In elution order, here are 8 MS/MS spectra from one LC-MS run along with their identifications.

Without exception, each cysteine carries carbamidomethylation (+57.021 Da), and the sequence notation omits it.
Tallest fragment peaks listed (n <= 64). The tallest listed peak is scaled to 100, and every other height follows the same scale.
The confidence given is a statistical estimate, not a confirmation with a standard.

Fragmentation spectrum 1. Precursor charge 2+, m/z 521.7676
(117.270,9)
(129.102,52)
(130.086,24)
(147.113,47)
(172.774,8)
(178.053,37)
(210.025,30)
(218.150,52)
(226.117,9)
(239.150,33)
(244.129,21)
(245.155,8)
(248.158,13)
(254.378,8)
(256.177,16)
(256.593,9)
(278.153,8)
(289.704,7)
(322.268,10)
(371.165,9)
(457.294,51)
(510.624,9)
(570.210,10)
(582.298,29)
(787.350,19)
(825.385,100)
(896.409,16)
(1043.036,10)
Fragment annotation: 147.113 y1 +K, 218.150 y2 +A, 787.350 y7, 256.177 b2 +VR, 582.298 b5 +PND, 825.385 b7 +QD, 896.409 b8 +A, 129.102 y1-H2O, 130.086 y1-NH3, 239.150 b2-NH3
Best match: VRPNDQDAK
Conf.: confident
Chemical formula: C42H71N15O16 | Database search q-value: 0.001

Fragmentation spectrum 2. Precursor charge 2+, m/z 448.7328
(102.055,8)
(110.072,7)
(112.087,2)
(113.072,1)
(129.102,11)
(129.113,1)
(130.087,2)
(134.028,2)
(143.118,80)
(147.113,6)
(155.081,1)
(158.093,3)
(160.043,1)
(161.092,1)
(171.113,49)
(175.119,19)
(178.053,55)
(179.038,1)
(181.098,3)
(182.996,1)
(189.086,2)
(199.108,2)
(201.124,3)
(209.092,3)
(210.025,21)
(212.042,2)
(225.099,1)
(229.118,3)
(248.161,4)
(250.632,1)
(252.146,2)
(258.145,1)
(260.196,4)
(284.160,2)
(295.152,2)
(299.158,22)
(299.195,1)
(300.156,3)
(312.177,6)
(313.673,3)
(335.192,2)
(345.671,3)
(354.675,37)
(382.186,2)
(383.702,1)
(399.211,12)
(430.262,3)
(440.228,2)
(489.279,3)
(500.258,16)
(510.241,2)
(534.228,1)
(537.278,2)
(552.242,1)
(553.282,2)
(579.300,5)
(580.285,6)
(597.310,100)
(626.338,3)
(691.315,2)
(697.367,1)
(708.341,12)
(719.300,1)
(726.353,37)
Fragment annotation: 175.119 y1 +R, 312.177 y2 +H, 399.211 y3 +S, 500.258 y4 +T, 250.632 y4++, 597.310 y5 +P, 299.158 y5++, 726.353 y6 +E, 171.113 b2 +AV, 300.156 b3 +E, 158.093 y1-NH3, 295.152 y2-NH3, 382.186 y3-NH3, 579.300 y5-H2O, 580.285 y5-NH3, 708.341 y6-H2O, 354.675 y6-H2O++, 143.118 a2, 161.092 int TS-CO, 181.098 int PT-H2O, 189.086 int TS, 199.108 int PT, 201.124 int VE-CO, 225.099 int SH, 229.118 int VE, 102.055 imm E, 110.072 imm H, 112.087 imm R-NH3, 129.113 imm R
Best match: AVEPTSHR
Conf.: confident
Chemical formula: C37H61N13O13 | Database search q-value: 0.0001

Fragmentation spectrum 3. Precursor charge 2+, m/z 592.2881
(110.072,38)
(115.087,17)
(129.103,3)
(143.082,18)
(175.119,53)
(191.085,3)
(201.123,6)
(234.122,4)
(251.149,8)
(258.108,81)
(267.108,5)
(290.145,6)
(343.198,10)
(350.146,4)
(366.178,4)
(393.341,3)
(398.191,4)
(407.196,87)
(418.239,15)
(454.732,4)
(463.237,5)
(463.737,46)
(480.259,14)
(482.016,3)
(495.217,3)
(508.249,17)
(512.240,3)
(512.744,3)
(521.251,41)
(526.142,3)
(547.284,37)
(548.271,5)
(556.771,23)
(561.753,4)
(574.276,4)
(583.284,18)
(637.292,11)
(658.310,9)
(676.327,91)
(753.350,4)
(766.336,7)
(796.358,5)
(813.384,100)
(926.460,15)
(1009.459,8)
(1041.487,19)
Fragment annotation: 175.119 y1 +R, 290.145 y2 +D, 418.239 y3 +K, 547.284 y4 +E, 676.327 y5 +E, 813.384 y6 +H, 407.196 y6++, 926.460 y7 +L, 463.737 y7++, 1041.487 y8 +D, 521.251 y8++, 556.771 y9++ +A, 143.082 b2 +AA, 258.108 b3 +D, 508.249 b5 +LH, 637.292 b6 +E, 766.336 b7 +E, 1009.459 b9 +KD, 658.310 y5-H2O, 796.358 y6-NH3, 398.191 y6-H2O++, 454.732 y7-H2O++, 512.240 y8-H2O++, 512.744 y8-NH3++, 115.087 a2, 480.259 a5, 583.284 p-H2O++, 251.149 int LH, 267.108 int HE, 366.178 int DLH, 495.217 int DLHE, 110.072 imm H
Best match: AADLHEEKDR
Conf.: confident
Chemical formula: C48H78N16O19 | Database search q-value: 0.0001

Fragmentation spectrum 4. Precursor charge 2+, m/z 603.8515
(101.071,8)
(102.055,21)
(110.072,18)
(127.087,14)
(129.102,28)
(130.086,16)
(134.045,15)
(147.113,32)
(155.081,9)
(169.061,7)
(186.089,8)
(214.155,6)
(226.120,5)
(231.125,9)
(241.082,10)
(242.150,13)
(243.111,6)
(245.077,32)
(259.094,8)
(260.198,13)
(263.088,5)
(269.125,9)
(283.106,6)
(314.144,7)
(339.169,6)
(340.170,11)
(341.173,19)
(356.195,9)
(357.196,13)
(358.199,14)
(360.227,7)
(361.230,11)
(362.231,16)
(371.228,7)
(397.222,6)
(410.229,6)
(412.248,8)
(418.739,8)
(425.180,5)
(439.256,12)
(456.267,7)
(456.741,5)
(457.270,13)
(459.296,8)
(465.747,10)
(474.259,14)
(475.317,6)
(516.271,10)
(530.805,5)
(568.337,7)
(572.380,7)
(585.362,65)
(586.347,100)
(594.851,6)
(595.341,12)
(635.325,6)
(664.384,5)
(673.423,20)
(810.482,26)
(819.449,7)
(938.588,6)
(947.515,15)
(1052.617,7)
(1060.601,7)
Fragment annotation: 147.113 y1 +K, 260.198 y2 +I, 459.296 y4 +AQ, 572.380 y5 +L, 673.423 y6 +T, 810.482 y7 +H, 938.588 y8 +K, 1052.617 y9 +N, 155.081 b2 +GP, 269.125 b3 +N, 397.222 b4 +K, 635.325 b6 +HT, 819.449 b8 +LA, 410.229 b8++, 947.515 b9 +Q, 474.259 b9++, 1060.601 b10 +I, 530.805 b10++, 129.102 y1-H2O, 130.086 y1-NH3, 371.228 y3-NH3, 516.271 b5-H2O, 465.747 b9-NH3++, 127.087 a2, 594.851 p-H2O++, 595.341 p-NH3++, 101.071 imm Q, 110.072 imm H
Best match: GPNKHTLAQIK
Conf.: confident
Chemical formula: C53H91N17O15 | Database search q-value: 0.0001

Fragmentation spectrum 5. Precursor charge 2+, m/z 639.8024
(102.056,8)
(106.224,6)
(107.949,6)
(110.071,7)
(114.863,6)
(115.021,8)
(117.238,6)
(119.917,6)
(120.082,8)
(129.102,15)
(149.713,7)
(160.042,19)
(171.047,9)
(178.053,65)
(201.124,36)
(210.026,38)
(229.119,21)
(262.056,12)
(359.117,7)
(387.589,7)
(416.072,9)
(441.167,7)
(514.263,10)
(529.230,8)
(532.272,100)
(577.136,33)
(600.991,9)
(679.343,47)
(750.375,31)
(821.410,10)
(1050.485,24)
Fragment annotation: 532.272 y5, 679.343 y6 +F, 750.375 y7 +A, 821.410 y8 +A, 1050.485 y10 +DN, 229.119 b2 +VE, 529.230 b5 +DNA, 129.102 y1-H2O, 514.263 y5-H2O, 441.167 b4-NH3, 201.124 a2, 359.117 int EDN, 102.056 imm E, 120.082 imm F
Best match: VEDNAAFPSNSK
Conf.: fairly confident
Chemical formula: C54H83N15O21 | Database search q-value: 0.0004

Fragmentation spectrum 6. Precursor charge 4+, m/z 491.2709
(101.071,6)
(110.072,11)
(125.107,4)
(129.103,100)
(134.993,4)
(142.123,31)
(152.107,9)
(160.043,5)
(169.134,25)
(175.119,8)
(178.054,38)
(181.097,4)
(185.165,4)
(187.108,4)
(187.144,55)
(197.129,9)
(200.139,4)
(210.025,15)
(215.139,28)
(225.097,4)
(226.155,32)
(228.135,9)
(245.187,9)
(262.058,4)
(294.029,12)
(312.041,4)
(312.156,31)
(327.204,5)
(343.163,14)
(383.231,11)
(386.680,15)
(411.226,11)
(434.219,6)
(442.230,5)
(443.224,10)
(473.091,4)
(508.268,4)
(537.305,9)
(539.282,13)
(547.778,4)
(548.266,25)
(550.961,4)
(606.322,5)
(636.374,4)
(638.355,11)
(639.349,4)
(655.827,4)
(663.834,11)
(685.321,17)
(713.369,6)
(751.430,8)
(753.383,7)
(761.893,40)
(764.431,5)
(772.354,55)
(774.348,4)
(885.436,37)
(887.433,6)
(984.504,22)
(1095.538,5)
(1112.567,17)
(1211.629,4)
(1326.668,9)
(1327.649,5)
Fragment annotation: 175.119 y1 +R, 434.219 y3 +MQ, 548.266 y4 +N, 685.321 y5 +H, 343.163 y5++, 772.354 y6 +S, 386.680 y6++, 885.436 y7 +I, 443.224 y7++, 984.504 y8 +V, 1112.567 y9 +Q, 1211.629 y10 +V, 606.322 y10++, 1326.668 y11 +D, 663.834 y11++, 713.369 y12++ +V, 761.893 y13++ +P, 508.268 y13+++, 550.961 y14+++ +K, 215.139 b2 +IT, 751.430 b7, 1095.538 y9-NH3, 547.778 y9-H2O++, 753.383 y13-NH3++, 197.129 b2-H2O, 187.144 a2, 200.139 int VQ-CO, 225.097 int SH, 226.155 int PK, 228.135 int VQ, 312.156 int PVD, 327.204 int TPK, 411.226 int PVDV, 442.230 int VDVQ, 537.305 int PKPVD, 539.282 int PVDVQ, 636.374 int PKPVDV, 638.355 int PVDVQV, 101.071 imm Q, 110.072 imm H
Best match: ITPKPVDVQVISHNMQR
Conf.: confident
Chemical formula: C85H144N26O25S | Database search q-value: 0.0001

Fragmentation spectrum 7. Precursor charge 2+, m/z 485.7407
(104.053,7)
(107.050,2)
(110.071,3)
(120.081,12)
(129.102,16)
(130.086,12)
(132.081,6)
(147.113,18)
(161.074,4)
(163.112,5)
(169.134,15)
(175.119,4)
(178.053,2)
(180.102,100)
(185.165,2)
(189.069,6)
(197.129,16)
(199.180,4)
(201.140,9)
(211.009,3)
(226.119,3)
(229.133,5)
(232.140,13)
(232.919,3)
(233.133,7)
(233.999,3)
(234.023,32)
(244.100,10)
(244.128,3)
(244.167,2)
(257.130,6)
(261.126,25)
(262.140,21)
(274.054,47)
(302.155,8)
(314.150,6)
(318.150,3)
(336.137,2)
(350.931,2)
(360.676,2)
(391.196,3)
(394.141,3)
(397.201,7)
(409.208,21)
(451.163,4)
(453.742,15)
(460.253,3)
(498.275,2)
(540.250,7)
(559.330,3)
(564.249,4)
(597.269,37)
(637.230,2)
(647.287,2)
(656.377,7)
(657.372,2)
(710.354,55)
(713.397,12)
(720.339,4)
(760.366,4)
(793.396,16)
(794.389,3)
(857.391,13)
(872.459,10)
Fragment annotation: 147.113 y1 +K, 262.140 y2 +D, 409.208 y3 +F, 540.250 y4 +M, 597.269 y5 +G, 710.354 y6 +I, 857.391 y7 +M[Oxidation], 261.126 b2 +LM[Oxidation], 129.102 y1-H2O, 130.086 y1-NH3, 244.128 y2-H2O, 391.196 y3-H2O, 793.396 y7-CH4SO, 197.129 b2-CH4SO, 498.275 b5-CH4SO, 760.366 b7-CH4SO, 233.133 a2, 453.742 p-CH4SO++, 302.155 int IGM, 318.150 int M[Oxidation]IG, 336.137 int GMF, 394.141 int MFD, 451.163 int GMFD, 104.053 imm M, 120.081 imm F
Best match: LM[Oxidation]IGMFDK
Conf.: confident
Chemical formula: C43H71N9O12S2 | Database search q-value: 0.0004

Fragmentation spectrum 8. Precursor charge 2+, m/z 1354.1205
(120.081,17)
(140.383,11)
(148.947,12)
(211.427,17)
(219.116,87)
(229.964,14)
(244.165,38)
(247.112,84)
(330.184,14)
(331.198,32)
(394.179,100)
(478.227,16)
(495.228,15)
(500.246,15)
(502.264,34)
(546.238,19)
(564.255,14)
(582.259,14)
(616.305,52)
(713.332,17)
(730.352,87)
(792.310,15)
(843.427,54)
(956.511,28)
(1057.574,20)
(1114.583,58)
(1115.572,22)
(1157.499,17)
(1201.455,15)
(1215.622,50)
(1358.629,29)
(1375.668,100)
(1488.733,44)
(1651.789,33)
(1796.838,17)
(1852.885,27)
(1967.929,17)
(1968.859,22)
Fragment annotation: 244.165 y2 +PK, 331.198 y3 +S, 502.264 y5 +GN, 616.305 y6 +N, 730.352 y7 +N, 843.427 y8 +L, 956.511 y9 +L, 1057.574 y10 +T, 1114.583 y11 +G, 1215.622 y12 +T, 1375.668 y13 +C, 1488.733 y14 +I, 1651.789 y15 +Y, 1852.885 y18 +GGS, 1967.929 y19 +D, 247.112 b2 +M[Oxidation]V, 394.179 b3 +F, 495.228 b4 +T, 582.259 b5 +S, 713.332 y7-NH3, 1358.629 y13-NH3, 330.184 b3-CH4SO, 564.255 b5-H2O, 219.116 a2, 120.081 imm F
Best match: M[Oxidation]VFTSSADGGSYICTGTLLNNGNSPK
Conf.: confident
Chemical formula: C113H179N31O42S2 | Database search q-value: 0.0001

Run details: The sample was digested using trypsin. For these measurements the instrument was Q Exactive and fragmentation was done by HCD.